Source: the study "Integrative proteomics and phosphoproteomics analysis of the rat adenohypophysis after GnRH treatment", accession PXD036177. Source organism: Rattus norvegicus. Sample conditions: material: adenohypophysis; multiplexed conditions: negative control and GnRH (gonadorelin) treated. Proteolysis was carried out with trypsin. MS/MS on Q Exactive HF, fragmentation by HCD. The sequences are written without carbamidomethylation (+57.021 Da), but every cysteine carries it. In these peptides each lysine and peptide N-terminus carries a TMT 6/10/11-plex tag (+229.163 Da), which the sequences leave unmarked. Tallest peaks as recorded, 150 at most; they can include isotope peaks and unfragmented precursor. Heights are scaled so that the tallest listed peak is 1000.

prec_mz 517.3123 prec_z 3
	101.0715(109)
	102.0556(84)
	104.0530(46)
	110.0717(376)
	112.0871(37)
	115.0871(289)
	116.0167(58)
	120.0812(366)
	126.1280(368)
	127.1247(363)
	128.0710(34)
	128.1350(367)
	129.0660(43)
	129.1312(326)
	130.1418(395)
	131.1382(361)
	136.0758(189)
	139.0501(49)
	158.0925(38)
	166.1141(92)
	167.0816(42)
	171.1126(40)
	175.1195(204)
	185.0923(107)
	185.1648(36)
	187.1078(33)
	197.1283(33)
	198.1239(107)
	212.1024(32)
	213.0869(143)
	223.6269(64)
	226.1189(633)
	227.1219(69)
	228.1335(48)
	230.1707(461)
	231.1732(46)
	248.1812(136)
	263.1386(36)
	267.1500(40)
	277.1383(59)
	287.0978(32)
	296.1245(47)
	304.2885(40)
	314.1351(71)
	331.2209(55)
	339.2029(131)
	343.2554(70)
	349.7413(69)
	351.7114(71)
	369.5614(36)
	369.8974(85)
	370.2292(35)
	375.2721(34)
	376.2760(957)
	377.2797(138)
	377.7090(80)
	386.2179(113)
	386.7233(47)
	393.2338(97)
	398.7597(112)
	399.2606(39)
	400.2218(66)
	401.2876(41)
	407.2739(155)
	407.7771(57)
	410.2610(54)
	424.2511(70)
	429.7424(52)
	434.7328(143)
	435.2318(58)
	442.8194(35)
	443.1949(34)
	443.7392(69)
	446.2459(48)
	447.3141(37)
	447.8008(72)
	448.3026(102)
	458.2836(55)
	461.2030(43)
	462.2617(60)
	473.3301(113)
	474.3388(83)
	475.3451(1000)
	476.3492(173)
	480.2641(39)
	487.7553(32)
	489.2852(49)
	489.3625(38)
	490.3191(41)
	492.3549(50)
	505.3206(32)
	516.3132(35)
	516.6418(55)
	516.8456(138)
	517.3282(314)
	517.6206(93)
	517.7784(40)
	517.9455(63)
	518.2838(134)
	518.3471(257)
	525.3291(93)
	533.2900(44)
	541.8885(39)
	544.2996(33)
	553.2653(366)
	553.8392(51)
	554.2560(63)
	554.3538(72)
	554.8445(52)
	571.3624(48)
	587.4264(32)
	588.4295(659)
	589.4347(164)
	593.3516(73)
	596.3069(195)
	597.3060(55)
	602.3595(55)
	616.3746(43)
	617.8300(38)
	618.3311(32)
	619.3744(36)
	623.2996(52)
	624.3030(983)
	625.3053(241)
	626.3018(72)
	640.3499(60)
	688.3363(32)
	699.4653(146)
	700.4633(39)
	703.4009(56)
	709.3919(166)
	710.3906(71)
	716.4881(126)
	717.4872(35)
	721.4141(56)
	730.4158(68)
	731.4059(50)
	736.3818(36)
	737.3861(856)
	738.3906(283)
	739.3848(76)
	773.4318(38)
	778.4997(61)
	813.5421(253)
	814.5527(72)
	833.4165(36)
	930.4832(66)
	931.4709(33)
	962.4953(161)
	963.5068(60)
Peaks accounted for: 101.0715 -> imm(Q), 126.1280 -> reporter, 127.1247 -> reporter, 128.1350 -> reporter, 129.1312 -> reporter, 130.1418 -> reporter, 131.1382 -> reporter, 136.0758 -> imm(Y), 198.1239 -> internal PQ-28, 226.1189 -> internal PQ, 227.1219 -> internal PQ iso1, 230.1707 -> cleaved tag, 231.1732 -> cleaved tag iso1, 339.2029 -> internal LPQ, 376.2760 -> y1, 377.2797 -> y1 iso1, 393.2338 -> b1, 398.7597 -> y5-17(2+), 399.2606 -> y5-17(2+) iso1, 407.2739 -> y5(2+), 407.7771 -> y5(2+) iso1, 475.3451 -> y2, 476.3492 -> y2 iso1, 553.2653 -> b2, 588.4295 -> y3, 589.4347 -> y3 iso1, 596.3069 -> a3, 597.3060 -> a3 iso1, 624.3030 -> b3, 625.3053 -> b3 iso1, 699.4653 -> y4-17, 700.4633 -> y4-17 iso1, 709.3919 -> a4, 710.3906 -> a4 iso1, 716.4881 -> y4, 717.4872 -> y4 iso1, 737.3861 -> b4, 738.3906 -> b4 iso1, 813.5421 -> y5, 814.5527 -> y5 iso1, 962.4953 -> b6, 963.5068 -> b6 iso1
Candidate sequences:
1) YCALPQIVK, confident
Modifications: only the fixed ones | Molecular formula: C66[13C]8H122N14[15N]2O17S | Precursor mass error: +3.0 ppm | Share of listed intensity explained: 60% | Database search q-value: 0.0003 | Taxon: Rattus norvegicus | Neutral mass: 1548.915 Da | Order not fixed by the main ion series: none